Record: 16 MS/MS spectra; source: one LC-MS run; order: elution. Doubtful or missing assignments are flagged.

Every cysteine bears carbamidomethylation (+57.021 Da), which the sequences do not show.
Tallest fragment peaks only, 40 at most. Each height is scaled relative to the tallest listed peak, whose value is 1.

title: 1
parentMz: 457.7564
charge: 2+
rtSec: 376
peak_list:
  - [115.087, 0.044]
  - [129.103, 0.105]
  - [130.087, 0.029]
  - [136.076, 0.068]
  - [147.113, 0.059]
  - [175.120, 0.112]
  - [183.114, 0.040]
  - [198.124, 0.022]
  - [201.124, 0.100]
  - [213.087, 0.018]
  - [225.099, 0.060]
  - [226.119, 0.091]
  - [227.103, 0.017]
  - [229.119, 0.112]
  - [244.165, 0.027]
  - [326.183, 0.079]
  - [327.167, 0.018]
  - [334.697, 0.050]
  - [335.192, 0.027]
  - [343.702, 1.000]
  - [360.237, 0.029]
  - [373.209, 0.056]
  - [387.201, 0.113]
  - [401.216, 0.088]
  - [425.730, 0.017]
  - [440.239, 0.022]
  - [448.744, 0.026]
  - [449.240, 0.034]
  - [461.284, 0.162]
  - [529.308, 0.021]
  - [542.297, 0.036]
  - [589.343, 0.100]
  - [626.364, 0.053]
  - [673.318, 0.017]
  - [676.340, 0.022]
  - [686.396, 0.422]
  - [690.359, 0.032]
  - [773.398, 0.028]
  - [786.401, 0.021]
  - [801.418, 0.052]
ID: IDPQTGKR
How sure: probable
Precursor mass error: +0.1 ppm
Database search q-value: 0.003
Protein: Regucalcin (rgn, Q6TLF6)
Matched peaks:
175.120 → y1
360.237 → y3
461.284 → y4
589.343 → y5
686.396 → y6
343.702 → y6^2+
801.418 → y7
401.216 → y7^2+
229.119 → b2
334.697 → y6-H2O^2+
335.192 → y6-NH3^2+
201.124 → a2
449.240 → p-NH3^2+
198.124 → internal-PQ-CO
213.087 → internal-DP
226.119 → internal-PQ
327.167 → internal-PQT

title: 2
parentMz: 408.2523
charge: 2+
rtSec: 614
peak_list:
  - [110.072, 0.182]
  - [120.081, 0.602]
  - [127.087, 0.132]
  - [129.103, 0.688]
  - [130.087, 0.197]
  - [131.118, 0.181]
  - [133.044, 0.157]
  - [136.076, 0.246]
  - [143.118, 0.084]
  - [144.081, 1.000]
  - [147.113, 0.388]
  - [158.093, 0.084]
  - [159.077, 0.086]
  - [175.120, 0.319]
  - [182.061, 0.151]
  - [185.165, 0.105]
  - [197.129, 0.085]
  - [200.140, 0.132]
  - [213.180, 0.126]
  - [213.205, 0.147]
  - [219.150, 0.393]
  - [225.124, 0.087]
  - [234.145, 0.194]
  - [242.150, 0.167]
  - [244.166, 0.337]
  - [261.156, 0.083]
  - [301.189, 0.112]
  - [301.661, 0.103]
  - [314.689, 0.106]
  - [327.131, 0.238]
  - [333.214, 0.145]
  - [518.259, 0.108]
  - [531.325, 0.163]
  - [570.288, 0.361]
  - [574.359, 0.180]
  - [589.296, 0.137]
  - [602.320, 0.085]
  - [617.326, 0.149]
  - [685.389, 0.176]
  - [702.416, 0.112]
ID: LQQIVSK
How sure: probable
Precursor mass error: -1.5 ppm
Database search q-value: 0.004
Protein: Plectin isoform X1 (plecb, A0A8M9PDC8)
Matched peaks:
147.113 → y1
234.145 → y2
333.214 → y3
574.359 → y5
702.416 → y6
242.150 → b2
129.103 → y1-H2O
130.087 → y1-NH3
685.389 → y6-NH3
225.124 → b2-NH3

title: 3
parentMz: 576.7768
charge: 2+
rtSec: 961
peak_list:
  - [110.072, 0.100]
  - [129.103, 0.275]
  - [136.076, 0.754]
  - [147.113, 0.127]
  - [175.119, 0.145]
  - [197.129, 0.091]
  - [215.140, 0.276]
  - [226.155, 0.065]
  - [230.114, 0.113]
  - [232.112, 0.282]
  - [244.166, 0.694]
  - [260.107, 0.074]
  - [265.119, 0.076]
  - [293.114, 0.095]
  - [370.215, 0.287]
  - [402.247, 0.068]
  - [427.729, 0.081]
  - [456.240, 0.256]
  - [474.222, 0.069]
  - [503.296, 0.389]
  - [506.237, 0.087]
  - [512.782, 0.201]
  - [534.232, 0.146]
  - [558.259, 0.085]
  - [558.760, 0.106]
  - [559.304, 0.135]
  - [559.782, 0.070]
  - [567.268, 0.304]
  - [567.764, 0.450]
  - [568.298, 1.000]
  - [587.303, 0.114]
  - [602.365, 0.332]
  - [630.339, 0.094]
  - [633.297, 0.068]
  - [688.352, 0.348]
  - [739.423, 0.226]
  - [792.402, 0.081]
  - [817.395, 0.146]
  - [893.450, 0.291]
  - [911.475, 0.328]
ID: KETLEM[Oxidation]EEK
How sure: outside chance
Matched peaks:
147.113 → y1
129.103 → y1-H2O
534.232 → y4-H2O
567.764 → p-H2O^2+
Another precursor seems to contribute: ELGDHVTNLR (2+, m/z 577.30): y1 175.119, y3 402.247, y4 503.296, y5 602.365, y6 739.423, y8 911.475

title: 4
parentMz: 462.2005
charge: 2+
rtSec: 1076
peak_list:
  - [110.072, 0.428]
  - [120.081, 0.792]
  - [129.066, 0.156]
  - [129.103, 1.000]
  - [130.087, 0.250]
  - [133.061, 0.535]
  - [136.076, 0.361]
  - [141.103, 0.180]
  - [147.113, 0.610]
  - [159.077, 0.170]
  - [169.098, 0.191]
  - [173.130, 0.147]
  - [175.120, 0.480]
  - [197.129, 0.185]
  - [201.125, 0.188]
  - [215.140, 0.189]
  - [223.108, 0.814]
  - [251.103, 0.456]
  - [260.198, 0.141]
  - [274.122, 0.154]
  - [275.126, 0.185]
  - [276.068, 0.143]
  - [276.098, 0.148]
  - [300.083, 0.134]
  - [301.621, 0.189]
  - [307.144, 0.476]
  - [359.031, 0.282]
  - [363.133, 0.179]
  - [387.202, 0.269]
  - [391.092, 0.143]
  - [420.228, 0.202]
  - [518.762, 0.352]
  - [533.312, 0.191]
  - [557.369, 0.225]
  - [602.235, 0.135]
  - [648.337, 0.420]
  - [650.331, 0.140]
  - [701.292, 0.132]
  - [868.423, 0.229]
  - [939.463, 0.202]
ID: DCDLLCK
How sure: probable
Precursor mass error: -2.6 ppm
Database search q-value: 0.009
Protein: Zonadhesin, like isoform X1 (zanl, A0AC58FX22)
Matched peaks:
147.113 → y1
307.144 → y2
420.228 → y3
533.312 → y4
648.337 → y5
276.068 → b2
391.092 → b3
129.103 → y1-H2O
130.087 → y1-NH3

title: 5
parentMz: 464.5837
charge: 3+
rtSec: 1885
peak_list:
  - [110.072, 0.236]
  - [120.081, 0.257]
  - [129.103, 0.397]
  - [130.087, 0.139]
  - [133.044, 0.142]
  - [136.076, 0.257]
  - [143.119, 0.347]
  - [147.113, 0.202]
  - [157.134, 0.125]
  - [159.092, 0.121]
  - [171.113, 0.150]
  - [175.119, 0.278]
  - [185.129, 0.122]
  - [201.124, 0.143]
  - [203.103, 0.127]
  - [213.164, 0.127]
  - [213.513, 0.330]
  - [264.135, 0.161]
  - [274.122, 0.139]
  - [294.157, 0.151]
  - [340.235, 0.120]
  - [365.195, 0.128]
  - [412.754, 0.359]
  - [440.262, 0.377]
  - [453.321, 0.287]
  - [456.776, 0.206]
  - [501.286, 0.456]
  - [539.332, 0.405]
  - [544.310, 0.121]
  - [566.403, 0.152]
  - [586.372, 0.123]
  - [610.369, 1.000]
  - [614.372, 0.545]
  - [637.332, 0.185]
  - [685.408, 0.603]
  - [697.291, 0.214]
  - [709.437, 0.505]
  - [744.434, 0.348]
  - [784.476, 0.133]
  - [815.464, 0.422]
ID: KVLKPEEEEYK
How sure: uncertain
Matched peaks:
147.113 → y1
697.291 → y5
566.403 → b5
412.754 → b7^2+
129.103 → y1-H2O
130.087 → y1-NH3
136.076 → imm(Y)
Another precursor seems to contribute: KVLCLAVAVGHVK (3+, m/z 465.28): y4 440.262, b4 501.286, y5 539.332, y6 610.369, b5 614.372, b6 685.408, y7 709.437, b7 784.476

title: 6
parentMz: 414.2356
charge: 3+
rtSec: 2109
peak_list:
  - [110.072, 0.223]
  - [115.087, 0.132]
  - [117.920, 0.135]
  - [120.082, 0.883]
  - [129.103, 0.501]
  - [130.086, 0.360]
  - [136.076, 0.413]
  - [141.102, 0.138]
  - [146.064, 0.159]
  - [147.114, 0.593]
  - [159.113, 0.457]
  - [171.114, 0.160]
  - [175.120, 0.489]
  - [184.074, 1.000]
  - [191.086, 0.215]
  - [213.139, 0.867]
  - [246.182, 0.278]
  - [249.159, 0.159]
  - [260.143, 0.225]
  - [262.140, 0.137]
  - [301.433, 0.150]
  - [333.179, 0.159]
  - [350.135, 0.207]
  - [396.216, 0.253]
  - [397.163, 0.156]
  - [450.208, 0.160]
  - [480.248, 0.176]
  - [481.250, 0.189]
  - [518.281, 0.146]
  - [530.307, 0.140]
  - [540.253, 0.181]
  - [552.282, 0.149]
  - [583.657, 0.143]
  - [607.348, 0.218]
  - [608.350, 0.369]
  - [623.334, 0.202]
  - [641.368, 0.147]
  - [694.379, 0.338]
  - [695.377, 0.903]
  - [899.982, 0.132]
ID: no peptide assigned

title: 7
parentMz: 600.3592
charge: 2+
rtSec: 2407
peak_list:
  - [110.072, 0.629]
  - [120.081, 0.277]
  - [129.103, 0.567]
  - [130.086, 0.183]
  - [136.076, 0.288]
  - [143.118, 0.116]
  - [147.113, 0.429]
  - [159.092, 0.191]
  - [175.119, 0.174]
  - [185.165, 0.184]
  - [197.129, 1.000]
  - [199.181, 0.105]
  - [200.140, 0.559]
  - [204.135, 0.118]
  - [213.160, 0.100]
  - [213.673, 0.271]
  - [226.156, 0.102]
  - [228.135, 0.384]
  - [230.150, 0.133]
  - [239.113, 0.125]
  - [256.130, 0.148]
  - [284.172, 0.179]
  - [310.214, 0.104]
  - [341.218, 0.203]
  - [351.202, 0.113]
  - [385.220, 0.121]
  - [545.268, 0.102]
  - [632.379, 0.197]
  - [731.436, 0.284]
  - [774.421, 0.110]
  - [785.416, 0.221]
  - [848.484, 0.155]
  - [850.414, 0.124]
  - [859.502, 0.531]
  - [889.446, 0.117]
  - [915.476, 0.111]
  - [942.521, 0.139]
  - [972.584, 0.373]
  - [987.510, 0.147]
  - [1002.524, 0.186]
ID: NLLQVDLTKR
How sure: probable
Precursor mass error: +0.4 ppm
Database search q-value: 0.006
Matched peaks:
175.119 → y1
632.379 → y5
731.436 → y6
859.502 → y7
972.584 → y8
228.135 → b2
341.218 → b3
200.140 → a2

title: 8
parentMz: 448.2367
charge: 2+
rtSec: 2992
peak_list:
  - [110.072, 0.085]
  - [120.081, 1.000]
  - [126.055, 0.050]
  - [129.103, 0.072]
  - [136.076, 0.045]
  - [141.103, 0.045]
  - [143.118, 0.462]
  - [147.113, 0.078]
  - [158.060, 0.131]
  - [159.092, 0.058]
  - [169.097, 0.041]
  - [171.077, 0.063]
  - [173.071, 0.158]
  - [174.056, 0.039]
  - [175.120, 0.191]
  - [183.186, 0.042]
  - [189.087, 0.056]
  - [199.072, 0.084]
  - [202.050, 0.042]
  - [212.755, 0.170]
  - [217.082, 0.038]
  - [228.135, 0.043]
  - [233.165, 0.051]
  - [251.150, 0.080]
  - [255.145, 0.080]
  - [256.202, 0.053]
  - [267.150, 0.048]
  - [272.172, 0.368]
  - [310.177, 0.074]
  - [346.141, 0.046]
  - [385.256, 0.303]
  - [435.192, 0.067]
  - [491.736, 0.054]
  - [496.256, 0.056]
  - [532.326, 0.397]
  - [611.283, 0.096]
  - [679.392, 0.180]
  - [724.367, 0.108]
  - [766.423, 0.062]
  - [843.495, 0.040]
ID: ESFFLPR
How sure: secure
Precursor mass error: -1.2 ppm
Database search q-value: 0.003
Protein: Aldehyde oxidase 6 (aox6, F1Q5R8)
Matched peaks:
175.120 → y1
272.172 → y2
385.256 → y3
532.326 → y4
679.392 → y5
766.423 → y6
217.082 → b2
255.145 → y2-NH3
199.072 → b2-H2O
346.141 → b3-H2O
189.087 → a2
120.081 → imm(F)

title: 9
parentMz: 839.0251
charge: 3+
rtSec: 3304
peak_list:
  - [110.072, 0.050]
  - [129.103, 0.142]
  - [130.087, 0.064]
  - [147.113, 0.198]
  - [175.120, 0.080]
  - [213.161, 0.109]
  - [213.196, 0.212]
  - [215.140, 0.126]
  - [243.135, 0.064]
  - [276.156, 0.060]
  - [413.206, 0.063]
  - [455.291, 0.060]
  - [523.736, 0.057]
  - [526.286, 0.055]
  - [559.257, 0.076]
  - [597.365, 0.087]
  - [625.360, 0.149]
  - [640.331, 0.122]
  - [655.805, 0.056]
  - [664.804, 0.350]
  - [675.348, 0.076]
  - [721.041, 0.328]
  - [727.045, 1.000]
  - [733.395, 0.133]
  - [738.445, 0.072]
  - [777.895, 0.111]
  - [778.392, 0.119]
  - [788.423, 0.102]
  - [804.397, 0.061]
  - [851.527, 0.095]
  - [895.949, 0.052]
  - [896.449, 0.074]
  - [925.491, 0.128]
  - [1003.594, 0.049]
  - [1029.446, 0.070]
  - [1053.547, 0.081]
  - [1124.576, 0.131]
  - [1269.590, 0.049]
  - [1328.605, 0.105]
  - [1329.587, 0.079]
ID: no reliable match

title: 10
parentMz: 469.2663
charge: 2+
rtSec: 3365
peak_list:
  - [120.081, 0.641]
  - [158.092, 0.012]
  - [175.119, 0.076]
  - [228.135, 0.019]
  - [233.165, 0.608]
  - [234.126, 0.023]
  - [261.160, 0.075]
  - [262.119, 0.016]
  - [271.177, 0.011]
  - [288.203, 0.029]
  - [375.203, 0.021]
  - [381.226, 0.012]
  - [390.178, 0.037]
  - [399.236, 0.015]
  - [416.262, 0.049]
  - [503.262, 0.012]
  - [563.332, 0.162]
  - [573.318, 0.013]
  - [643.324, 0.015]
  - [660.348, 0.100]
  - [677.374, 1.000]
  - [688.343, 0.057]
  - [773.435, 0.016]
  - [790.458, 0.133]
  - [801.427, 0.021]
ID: FINFQLR
How sure: probable
Precursor mass error: -0.1 ppm
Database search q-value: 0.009
Protein: Translocating chain-associated membrane protein (tram1, Q6P4U7)
Matched peaks:
175.119 → y1
288.203 → y2
416.262 → y3
563.332 → y4
677.374 → y5
790.458 → y6
261.160 → b2
375.203 → b3
158.092 → y1-NH3
271.177 → y2-NH3
399.236 → y3-NH3
660.348 → y5-NH3
773.435 → y6-NH3
233.165 → a2
228.135 → internal-IN
234.126 → internal-NF-CO
262.119 → internal-NF
390.178 → internal-NFQ
503.262 → internal-INFQ
120.081 → imm(F)

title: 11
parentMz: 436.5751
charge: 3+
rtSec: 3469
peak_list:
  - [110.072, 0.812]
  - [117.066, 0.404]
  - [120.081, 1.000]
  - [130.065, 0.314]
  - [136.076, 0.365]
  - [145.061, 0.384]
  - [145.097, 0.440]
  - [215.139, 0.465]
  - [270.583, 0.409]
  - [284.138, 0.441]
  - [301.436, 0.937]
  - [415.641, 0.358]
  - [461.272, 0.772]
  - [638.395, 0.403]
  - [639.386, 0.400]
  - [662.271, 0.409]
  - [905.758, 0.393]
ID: SGEIPWQLLHK
How sure: uncertain
Matched peaks:
638.395 → y5
461.272 → y7^2+
145.061 → b2
117.066 → a2
110.072 → imm(H)

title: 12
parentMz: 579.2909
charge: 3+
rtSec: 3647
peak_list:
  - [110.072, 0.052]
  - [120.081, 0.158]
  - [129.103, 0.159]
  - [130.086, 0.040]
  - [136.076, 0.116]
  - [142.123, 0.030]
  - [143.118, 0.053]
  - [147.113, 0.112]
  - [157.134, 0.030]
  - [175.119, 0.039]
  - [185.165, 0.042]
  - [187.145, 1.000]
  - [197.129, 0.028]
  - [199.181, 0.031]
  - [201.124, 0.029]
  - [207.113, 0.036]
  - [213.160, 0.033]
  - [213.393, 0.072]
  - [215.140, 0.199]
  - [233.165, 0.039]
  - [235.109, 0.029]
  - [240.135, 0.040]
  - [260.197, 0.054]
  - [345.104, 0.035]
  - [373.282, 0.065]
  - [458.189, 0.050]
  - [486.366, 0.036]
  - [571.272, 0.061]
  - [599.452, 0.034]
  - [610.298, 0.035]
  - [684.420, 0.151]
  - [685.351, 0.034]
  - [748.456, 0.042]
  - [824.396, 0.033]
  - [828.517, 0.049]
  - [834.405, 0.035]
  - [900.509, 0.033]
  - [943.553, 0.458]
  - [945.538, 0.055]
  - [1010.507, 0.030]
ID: none found

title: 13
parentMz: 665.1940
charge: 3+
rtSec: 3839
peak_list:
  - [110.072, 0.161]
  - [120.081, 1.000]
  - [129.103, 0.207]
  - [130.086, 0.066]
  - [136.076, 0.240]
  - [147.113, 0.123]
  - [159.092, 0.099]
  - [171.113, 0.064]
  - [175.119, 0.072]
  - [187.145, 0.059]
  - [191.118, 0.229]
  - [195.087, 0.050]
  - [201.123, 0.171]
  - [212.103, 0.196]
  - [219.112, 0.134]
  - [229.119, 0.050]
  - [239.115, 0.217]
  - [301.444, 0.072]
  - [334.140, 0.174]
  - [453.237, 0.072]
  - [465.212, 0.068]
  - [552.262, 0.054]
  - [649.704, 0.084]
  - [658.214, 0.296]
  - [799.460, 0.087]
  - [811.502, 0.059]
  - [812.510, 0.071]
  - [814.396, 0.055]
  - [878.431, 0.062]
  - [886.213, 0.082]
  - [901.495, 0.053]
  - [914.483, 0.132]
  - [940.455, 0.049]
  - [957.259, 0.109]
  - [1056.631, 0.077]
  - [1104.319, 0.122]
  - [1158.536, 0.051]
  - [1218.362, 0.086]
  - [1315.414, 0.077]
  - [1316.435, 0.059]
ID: no reliable match

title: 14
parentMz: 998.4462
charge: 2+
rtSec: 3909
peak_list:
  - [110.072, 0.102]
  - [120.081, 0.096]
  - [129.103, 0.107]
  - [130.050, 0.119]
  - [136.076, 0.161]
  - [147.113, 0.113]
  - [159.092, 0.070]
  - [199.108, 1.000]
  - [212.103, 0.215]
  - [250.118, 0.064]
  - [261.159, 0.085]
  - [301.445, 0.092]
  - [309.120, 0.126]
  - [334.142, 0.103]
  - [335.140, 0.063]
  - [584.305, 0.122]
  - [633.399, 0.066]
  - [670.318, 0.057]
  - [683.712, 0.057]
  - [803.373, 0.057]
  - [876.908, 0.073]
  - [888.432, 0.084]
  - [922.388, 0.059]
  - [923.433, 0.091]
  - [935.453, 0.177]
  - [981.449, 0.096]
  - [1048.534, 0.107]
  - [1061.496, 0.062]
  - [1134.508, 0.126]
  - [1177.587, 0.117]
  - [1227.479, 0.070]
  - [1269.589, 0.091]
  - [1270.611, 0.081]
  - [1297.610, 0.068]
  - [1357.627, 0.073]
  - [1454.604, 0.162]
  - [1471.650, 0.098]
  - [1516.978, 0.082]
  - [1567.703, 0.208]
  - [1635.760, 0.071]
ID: unassigned

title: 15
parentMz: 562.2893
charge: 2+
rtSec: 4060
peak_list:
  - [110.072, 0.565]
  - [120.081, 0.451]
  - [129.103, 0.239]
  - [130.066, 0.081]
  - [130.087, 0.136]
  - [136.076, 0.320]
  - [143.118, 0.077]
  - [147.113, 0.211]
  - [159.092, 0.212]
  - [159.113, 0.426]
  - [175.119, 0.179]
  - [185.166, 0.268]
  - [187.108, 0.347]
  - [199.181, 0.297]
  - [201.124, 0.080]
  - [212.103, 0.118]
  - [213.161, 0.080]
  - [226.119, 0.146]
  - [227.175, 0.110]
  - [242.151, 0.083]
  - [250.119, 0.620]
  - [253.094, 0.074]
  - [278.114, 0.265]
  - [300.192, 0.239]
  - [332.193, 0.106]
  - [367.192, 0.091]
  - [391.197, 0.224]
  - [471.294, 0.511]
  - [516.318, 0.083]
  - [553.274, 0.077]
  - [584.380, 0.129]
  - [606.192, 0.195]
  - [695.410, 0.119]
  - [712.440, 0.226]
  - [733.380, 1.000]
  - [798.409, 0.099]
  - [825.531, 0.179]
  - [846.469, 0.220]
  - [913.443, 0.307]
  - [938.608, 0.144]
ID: NYLPFWQR
How sure: outside chance
Matched peaks:
175.119 → y1
733.380 → y5
367.192 → y5^2+
846.469 → y6
278.114 → b2
391.197 → b3
250.119 → a2
120.081 → imm(F)
136.076 → imm(Y)
159.092 → imm(W)
Another precursor seems to contribute: SVLLQIPNLK (2+, m/z 562.85): y1 147.113, b2 187.108, b3 300.192, y4 471.294, y5 584.380, y6 712.440, y8 938.608

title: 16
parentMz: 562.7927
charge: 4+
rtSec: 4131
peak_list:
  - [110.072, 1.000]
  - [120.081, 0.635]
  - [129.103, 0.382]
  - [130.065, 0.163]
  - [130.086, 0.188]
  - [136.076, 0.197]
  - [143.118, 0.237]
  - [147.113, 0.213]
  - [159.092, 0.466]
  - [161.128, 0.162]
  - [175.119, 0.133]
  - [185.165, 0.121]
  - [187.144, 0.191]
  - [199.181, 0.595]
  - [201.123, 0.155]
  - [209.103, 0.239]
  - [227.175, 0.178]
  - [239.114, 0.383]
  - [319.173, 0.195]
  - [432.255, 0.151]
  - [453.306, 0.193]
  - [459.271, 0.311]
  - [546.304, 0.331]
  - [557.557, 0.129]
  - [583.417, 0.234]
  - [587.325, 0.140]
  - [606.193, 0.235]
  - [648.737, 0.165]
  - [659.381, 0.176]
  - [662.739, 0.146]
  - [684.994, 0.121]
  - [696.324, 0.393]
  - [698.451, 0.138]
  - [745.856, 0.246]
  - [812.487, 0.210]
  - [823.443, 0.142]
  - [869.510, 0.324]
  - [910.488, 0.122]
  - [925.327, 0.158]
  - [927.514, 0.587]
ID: YNHLQPGDHLTDVVLNLSGR
How sure: probable
Precursor mass error: +0.9 ppm
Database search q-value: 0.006
Protein: Lysine--tRNA ligase isoform X1 (kars1, A0AC58FXH6)
Matched peaks:
175.119 → y1
319.173 → y3
432.255 → y4
546.304 → y5
659.381 → y6
696.324 → b12^2+
745.856 → b13^2+
110.072 → imm(H)
136.076 → imm(Y)

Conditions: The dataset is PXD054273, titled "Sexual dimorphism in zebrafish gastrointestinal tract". This sample is of Danio rerio origin. Label-free proteomics of the zebrafish gastrointestinal tract to identify proteins underlying sexual dimorphism in digestion, absorption and drug metabolism. Conditions of this sample: material: gastrointestinal tract. Peptides were produced with trypsin as the protease. How were the spectra acquired? On Q Exactive HF, using HCD.